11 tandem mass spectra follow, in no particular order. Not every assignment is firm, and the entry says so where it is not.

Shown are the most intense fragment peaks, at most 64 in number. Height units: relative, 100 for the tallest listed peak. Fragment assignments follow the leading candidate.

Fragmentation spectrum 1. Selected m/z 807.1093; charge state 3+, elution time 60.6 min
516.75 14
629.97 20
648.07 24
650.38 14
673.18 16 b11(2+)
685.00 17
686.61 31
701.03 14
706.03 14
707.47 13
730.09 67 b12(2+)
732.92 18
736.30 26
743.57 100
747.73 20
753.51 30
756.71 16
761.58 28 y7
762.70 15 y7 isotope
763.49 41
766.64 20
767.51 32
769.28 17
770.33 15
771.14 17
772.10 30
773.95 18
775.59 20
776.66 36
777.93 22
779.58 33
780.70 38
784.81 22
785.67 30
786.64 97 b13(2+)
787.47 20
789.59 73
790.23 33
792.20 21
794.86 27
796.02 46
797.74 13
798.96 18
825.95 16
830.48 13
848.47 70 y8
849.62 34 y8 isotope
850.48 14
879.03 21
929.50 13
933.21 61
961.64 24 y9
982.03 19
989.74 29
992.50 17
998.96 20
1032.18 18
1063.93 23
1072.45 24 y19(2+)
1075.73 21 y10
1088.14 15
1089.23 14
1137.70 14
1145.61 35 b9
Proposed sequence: LYQEEIR(cit)VLQANISDTSVIVK, moderate, 80%; else LYQ(deam)EEIRVLQANISDTSVIVK, very low, 5%

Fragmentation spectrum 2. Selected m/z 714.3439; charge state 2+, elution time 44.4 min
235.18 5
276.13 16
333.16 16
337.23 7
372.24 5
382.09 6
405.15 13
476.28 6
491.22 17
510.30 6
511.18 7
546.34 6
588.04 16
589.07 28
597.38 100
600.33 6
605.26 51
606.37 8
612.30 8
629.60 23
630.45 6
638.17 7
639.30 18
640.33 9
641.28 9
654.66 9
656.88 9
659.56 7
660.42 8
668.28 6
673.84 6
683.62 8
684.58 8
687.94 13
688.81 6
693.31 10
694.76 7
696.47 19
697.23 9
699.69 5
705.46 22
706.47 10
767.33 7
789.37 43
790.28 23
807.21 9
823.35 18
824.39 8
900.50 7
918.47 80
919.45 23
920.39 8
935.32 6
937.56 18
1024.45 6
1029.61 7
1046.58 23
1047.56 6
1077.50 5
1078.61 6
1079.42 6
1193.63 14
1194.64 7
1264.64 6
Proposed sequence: no peptide assigned

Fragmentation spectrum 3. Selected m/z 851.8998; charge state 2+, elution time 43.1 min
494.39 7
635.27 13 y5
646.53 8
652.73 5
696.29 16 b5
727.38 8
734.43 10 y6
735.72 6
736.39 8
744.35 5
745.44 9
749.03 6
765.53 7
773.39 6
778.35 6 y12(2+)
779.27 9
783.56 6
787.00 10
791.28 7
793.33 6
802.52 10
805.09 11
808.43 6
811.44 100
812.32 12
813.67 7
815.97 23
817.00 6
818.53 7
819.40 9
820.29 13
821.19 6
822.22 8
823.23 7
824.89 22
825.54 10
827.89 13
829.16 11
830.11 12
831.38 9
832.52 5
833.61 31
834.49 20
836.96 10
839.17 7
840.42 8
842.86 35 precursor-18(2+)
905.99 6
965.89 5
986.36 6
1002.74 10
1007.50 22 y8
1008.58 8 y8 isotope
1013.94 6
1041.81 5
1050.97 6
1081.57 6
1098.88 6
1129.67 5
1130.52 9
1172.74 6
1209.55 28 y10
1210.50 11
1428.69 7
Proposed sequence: FKW(diox)SDC(cam)IVC(cam)NTLK, high, 90%
Elemental formula: C74H115N19O23S2
Order taken from the database: K2-W3, S4-D5, C6-I7, C9-K13

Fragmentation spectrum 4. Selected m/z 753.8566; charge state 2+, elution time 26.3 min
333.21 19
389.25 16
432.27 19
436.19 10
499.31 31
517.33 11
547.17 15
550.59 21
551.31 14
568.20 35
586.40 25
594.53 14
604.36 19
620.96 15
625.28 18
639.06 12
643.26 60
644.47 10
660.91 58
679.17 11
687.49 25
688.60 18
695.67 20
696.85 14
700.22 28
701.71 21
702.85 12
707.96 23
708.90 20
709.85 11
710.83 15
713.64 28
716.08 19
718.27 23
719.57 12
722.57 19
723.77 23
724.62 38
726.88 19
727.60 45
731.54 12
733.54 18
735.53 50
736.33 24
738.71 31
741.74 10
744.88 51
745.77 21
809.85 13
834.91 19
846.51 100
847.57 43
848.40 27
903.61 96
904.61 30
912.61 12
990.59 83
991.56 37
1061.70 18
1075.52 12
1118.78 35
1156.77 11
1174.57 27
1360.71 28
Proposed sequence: no reliable match

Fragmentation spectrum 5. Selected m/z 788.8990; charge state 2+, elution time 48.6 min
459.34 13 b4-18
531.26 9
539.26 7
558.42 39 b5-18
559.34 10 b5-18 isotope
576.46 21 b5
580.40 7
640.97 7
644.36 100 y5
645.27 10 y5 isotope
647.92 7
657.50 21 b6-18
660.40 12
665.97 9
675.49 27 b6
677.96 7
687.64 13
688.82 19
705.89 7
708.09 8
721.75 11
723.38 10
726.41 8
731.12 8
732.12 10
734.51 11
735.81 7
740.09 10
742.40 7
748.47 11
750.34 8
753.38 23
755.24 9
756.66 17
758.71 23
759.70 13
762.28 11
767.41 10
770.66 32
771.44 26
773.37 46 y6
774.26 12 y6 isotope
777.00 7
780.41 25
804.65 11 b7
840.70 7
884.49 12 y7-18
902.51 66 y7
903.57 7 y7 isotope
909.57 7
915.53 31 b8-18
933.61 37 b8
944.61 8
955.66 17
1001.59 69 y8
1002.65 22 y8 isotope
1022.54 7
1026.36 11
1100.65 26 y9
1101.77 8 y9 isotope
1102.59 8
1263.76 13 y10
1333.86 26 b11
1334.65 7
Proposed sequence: SILYVVEEPEC(pam)PK, moderate, 70%

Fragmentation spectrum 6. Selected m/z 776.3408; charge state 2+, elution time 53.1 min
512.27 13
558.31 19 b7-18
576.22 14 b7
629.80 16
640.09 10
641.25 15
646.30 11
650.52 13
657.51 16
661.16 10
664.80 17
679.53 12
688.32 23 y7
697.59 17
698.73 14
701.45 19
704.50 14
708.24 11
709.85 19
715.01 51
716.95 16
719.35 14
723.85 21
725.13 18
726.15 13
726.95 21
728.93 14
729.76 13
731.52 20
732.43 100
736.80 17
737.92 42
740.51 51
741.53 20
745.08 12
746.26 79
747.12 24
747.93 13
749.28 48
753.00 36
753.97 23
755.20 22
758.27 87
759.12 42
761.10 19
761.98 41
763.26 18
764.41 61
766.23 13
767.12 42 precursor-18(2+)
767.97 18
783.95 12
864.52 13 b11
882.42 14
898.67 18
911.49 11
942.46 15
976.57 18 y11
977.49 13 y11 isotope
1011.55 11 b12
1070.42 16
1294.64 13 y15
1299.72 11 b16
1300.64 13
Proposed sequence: GSIGGGFSSGGFSGGSFS, very low, 30%; else GSLGGGFSSGGFSGGSFS, very low, 30%

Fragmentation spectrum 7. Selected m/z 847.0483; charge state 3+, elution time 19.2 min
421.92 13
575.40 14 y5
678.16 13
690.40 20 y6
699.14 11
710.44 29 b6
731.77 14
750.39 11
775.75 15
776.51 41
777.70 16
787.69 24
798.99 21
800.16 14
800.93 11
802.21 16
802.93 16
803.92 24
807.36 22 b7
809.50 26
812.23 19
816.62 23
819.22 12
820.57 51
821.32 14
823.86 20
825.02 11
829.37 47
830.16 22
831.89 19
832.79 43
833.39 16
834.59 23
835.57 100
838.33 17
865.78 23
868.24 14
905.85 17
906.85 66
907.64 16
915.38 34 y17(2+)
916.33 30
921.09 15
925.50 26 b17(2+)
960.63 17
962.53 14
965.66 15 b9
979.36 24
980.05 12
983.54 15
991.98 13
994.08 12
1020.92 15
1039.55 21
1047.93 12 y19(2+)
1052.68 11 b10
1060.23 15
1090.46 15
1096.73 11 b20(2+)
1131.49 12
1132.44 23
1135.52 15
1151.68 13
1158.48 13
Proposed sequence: DVTEHKPSASNHSQ(deam)DQSDNLSNK, very low, 35%; else DVTEHKPSASN(deam)HSQDQSDNLSNK, very low, 30%; else DVTEHKPSASNHSQDQ(deam)SDNLSNK, very low, 25%

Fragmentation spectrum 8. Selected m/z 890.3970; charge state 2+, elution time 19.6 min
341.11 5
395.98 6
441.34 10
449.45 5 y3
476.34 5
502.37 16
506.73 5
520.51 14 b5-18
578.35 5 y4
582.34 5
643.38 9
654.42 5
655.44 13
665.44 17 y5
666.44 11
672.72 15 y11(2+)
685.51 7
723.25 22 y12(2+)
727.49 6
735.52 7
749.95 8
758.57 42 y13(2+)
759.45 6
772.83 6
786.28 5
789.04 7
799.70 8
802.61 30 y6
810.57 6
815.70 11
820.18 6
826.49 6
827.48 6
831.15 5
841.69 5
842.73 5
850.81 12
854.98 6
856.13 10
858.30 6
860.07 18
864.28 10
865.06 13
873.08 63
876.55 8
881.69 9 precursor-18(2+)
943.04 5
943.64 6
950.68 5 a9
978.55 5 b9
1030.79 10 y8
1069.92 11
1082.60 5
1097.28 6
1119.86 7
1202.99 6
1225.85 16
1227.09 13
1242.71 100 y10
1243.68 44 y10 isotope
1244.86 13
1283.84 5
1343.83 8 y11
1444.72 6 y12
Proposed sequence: YTATTPDEVHSEC(pam)QK, moderate, 70%

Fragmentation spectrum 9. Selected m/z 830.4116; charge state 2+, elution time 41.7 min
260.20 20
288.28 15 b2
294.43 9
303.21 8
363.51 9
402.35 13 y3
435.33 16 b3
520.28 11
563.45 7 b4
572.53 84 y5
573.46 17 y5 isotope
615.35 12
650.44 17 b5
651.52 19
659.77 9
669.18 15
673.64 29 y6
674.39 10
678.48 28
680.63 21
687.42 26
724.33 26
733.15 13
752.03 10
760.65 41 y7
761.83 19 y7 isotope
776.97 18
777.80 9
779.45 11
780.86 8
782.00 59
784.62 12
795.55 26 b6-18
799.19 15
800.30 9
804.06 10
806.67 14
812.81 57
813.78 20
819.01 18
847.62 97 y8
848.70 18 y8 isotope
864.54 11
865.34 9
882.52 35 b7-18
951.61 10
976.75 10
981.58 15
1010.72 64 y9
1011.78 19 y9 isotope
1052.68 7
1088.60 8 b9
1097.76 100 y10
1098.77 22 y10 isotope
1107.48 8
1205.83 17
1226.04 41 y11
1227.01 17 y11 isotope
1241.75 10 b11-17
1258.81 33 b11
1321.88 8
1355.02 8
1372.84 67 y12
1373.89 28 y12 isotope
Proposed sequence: C(pam)IFQSYSSTGLVQR, moderate, 75%

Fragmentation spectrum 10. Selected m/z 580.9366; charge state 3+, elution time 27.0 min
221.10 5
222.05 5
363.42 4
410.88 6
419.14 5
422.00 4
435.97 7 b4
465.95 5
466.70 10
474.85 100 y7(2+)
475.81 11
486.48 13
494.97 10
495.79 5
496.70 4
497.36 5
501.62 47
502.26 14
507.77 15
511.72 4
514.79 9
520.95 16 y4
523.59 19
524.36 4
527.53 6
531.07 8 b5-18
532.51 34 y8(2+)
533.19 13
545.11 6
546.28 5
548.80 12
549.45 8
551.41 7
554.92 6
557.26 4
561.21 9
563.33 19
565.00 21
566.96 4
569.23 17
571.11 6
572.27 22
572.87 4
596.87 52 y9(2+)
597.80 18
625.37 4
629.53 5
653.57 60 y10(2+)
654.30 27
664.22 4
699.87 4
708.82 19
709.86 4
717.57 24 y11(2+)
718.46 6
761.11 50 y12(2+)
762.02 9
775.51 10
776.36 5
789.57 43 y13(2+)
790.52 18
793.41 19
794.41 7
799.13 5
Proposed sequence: YGSQIEDQR(me)EC(cam)VSR, low, 50%; else YGSQIEDQRE(me)C(cam)VSR, very low, 35%

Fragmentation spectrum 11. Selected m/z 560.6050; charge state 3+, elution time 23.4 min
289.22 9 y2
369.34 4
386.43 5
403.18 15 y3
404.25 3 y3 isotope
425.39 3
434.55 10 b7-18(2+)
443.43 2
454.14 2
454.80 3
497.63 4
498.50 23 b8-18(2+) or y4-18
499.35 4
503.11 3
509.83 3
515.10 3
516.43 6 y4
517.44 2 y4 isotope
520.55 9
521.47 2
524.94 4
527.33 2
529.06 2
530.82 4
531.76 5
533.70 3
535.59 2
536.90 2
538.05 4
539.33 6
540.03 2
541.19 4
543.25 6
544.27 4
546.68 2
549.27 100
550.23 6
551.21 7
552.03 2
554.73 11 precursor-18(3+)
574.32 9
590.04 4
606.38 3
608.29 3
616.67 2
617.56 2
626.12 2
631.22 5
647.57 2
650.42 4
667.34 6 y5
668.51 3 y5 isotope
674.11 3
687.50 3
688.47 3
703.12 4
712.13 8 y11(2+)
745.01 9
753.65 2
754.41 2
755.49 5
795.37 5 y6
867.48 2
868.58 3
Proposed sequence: QEEKEQIKC(triox)LNNR, high, 90%
Elemental formula: C66H114N22O27S
Order taken from the database: Q1-E2, E3-I7, N12-R13

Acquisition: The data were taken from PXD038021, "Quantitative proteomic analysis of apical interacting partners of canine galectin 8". The sample is from Canis lupus familiaris. Sample details: treatment: GST-galectin 8 pull-down; extract: apical biotinylation and two-step affinity purification. Protein cleavage by trypsin. The mass spectrometer used was LTQ Orbitrap Elite, with CID as the fragmentation method. Fragment tolerance: 0.5 m/z.